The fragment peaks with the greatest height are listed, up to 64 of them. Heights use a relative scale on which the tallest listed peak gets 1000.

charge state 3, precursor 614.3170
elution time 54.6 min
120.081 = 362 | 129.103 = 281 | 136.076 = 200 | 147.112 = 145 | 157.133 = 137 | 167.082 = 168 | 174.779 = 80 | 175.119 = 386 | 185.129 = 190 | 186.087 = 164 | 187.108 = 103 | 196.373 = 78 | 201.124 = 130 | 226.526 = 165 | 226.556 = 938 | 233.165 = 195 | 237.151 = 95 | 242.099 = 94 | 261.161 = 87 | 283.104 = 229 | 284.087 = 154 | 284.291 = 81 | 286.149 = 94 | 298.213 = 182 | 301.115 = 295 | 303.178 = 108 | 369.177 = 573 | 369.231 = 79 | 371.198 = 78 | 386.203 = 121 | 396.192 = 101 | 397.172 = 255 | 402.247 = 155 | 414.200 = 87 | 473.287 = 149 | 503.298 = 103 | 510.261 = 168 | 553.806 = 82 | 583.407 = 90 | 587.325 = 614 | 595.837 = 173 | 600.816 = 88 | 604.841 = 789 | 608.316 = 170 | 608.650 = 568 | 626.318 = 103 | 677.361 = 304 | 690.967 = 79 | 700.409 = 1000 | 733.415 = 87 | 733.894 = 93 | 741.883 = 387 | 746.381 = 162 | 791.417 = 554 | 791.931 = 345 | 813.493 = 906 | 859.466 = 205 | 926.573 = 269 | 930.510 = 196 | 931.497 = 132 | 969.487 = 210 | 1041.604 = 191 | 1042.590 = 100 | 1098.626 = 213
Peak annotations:
  175.119 y1
  402.247 y3
  473.287 y4
  237.151 y4++
  595.837 y10++
  677.361 y11++
  741.883 y12++
  791.417 y13++
  587.325 y10-NH3++
  242.099 b2-H2O
  608.316 precursor-H2O+++
  608.650 precursor-NH3+++
  120.081 immonium F
  136.076 immonium Y
Top hit: QMVEYKEFLAEAARR
Confidence in the match: probable
Mods: none | Calculated mass: 1839.9302 Da | Precursor error: -0.5 ppm | Matched intensity: 28% | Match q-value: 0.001 | From protein: Probable threonine--tRNA ligase, cytoplasmic (FOMPIDRAFT_1026618, S8F2H6) | Protein positions: 305-319 | Neutral mass: 1839.929 Da
Looks chimeric with: QGDILLNAVQR (2+), giving b2 186.087, b3 301.115, y2 303.178, y6 700.409, y7 813.493, y8 926.573, y9 1041.604, y10 1098.626

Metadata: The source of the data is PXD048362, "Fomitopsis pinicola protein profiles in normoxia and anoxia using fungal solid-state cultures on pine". The sample was obtained from Fomitopsis pinicola. The proteins had been digested by trypsin. Measured on Orbitrap Exploris 480.